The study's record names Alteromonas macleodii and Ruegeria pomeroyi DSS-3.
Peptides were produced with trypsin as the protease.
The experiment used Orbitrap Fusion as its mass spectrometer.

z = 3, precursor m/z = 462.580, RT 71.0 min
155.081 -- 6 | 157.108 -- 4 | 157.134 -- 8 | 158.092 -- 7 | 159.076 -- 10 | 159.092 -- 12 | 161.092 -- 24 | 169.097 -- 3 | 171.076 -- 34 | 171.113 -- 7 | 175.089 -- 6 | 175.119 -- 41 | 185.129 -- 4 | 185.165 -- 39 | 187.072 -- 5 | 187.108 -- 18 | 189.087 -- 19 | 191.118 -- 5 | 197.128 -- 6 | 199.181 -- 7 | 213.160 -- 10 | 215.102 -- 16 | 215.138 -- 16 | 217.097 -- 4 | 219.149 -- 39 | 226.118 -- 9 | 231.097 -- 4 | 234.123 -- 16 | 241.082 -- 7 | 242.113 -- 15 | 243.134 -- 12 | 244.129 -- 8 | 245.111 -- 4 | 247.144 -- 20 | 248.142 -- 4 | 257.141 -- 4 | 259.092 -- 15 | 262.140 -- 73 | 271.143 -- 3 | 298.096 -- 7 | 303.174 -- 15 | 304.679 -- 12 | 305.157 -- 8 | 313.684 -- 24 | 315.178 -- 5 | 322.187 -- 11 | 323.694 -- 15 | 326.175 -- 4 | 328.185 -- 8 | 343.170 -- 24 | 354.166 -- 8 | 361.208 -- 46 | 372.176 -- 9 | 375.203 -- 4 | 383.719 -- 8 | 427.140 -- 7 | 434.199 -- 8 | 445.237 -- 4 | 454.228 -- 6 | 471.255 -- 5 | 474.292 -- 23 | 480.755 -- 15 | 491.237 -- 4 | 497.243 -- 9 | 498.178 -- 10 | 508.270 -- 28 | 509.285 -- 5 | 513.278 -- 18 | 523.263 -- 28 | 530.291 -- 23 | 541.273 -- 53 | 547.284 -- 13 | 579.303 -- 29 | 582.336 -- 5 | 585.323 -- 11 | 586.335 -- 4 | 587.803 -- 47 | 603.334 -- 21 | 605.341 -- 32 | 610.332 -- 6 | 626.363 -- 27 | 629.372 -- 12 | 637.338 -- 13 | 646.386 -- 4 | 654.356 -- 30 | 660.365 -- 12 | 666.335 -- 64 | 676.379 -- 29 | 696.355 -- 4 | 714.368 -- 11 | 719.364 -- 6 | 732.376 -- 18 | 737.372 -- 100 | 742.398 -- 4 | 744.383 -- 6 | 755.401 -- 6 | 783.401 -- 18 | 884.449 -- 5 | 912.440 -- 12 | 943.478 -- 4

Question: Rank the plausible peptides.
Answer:
1. GERPTLEEIVDK (prob. 0.99)

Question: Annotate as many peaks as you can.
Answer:
a2+: 159.076
b2+: 187.072
y2-H2O+: 244.129
y2-NH3+: 245.111
y2+: 262.140
b5++: 271.143
a3+: 315.178
internal IVD: 328.185
b3+: 343.170
internal LEE-H2O: 354.166
y3+: 361.208
internal LEE: 372.176
y4+: 474.292
y9-H2O++: 513.278
b5-H2O+: 523.263
b5+: 541.273
y5-H2O+: 585.323
y5+: 603.334
a6+: 626.363
b6+: 654.356
y6-H2O+: 714.368
y6+: 732.376
a7+: 755.401
b7+: 783.401
a8+: 884.449
b8+: 912.440